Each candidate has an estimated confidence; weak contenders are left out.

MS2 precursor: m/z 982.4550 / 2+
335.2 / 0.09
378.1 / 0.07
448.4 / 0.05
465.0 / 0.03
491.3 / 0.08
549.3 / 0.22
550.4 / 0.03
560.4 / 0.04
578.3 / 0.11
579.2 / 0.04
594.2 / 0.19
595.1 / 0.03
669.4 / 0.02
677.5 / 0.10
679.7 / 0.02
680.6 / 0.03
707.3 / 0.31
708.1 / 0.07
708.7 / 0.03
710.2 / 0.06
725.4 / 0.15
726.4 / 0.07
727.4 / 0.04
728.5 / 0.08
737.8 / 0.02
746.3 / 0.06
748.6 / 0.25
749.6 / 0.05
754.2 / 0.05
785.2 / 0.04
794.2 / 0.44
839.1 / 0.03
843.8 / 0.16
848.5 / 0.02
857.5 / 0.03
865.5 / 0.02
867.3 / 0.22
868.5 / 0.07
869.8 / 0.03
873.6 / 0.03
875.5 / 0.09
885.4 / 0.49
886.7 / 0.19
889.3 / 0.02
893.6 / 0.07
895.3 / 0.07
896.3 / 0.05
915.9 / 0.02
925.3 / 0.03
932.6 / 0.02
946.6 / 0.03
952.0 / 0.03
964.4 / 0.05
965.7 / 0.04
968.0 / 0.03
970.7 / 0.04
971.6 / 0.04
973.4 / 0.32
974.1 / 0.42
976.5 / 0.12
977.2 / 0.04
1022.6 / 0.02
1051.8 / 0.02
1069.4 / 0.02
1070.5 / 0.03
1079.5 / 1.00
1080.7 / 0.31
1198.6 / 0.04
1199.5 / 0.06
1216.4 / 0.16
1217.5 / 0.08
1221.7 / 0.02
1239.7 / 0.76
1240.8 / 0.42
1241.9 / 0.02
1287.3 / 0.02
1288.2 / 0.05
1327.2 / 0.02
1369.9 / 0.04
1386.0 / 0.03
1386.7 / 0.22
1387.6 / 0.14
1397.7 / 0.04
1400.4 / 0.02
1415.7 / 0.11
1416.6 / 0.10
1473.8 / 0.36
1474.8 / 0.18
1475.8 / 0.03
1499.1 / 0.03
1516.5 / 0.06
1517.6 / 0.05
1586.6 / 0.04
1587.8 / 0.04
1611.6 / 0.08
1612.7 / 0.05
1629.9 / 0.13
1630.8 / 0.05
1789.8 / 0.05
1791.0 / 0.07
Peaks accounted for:
y9	1079.5
y10	1239.7
b7	885.4
y13^2	794.2
y10 isotope	1240.8
y12	1473.8
precursor-18^2	973.4
b6-18	707.3
y6	748.6
y11	1386.7
y4	549.3
b7-18	867.3
y12 isotope	1474.8
b10	1216.4
y14^2	843.8
b6	725.4
y11 isotope	1387.6
b14	1629.9
b5	578.3
b12	1415.7
y5	677.5
b12 isotope	1416.6
y2	335.2
b14-18	1611.6
b4	491.3
b10 isotope	1217.5
b7-18 isotope	868.5
b15 isotope	1791.0
b6 isotope	726.4
b3	378.1
b15	1789.8
b14 isotope	1630.8
y6 isotope	749.6
b10-18	1198.6
b5-18	560.4
b5 isotope	579.2
b12-18	1397.7
a7	857.5
b9	1069.4
Possible identities:
1. DYVLSFC(cam)PSFAQTLC(cam)R, probability 99%
Monoisotopic mass: 1962.8968 Da
Error: -0.7 ppm
Bond coverage: 12 of 15
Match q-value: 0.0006

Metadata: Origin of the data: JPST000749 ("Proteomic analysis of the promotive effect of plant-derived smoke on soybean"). Sample conditions: organism: Glycine max (soybean). Protein cleavage by trypsin. The peptides were measured on LTQ Orbitrap. MS2 resolution: low (0.5 m/z tolerance).